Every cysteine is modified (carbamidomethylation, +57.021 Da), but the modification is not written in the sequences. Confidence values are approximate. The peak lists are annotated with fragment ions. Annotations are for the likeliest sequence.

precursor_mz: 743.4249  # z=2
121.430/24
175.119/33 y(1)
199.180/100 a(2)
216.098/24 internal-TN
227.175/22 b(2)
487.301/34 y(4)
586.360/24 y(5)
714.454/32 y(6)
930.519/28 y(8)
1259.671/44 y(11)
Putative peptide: LLTNNTDKVAQLR
Certainty: high
Mods: none | Molecular formula: C63H112N20O21 | Precursor mass error: +2.8 ppm | Explained intensity: 93% | Bond coverage: 6 of 12 | Neutral mass: 1484.835 Da | Order not shown by the fragments: T3-N5, T6-D7, A10-L12

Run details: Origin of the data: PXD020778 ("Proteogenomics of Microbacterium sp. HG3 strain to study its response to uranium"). Sample from Microbacterium sp. The sample: strain: HG3. Proteins were subjected to digestion with trypsin. MS/MS acquired on Q Exactive HF.